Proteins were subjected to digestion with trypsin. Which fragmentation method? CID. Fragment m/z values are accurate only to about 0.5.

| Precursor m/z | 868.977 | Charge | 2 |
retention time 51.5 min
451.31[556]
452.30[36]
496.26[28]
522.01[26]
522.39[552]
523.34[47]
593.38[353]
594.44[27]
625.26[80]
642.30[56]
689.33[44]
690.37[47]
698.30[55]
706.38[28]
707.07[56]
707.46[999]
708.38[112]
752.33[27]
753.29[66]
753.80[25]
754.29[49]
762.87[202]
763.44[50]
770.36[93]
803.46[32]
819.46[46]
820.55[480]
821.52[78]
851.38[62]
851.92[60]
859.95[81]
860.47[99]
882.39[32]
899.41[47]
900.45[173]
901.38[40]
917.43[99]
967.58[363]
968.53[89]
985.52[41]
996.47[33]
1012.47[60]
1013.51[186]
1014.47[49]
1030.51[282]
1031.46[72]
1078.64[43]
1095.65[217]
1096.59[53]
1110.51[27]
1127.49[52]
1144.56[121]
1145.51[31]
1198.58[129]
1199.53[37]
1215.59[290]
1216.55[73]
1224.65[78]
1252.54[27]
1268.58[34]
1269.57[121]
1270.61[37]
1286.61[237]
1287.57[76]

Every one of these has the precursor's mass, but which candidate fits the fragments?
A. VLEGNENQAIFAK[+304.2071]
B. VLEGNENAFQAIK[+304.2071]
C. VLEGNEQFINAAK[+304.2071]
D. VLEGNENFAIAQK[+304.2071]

It's C: VLEGNEQFINAAK[+304.2071].

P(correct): 0.99
Identified fragments: 451.31 is y1; 522.39 is y2; 593.38 is y3; 707.46 is y4; 820.55 is y5; 967.58 is y6; 1095.65 is y7; 1224.65 is y8; 762.87 is y11²⁺; 819.46 is y12²⁺; 642.30 is b6; 770.36 is b7; 917.43 is b8; 1030.51 is b9; 1144.56 is b10; 1215.59 is b11; 1286.61 is b12; 690.37 is y4-NH3; 803.46 is y5-NH3; 1078.64 is y7-NH3; 496.26 is b5-NH3; 625.26 is b6-NH3; 752.33 is b7-H2O; 753.29 is b7-NH3; 899.41 is b8-H2O; 900.45 is b8-NH3; 1012.47 is b9-H2O; 1013.51 is b9-NH3; 1127.49 is b10-NH3; 1198.58 is b11-NH3; 1268.58 is b12-H2O; 1269.57 is b12-NH3; 859.95 is parent-H2O²⁺; 452.30 is y1 isotope; 523.34 is y2 isotope; 594.44 is y3 isotope; 708.38 is y4 isotope; 821.52 is y5 isotope; 901.38 is b8-NH3 isotope; 968.53 is y6 isotope; 1014.47 is b9-NH3 isotope; 1031.46 is b9 isotope; 1096.59 is y7 isotope; 1145.51 is b10 isotope; 1199.53 is b11-NH3 isotope; 1216.55 is b11 isotope; 1270.61 is b12-NH3 isotope; 1287.57 is b12 isotope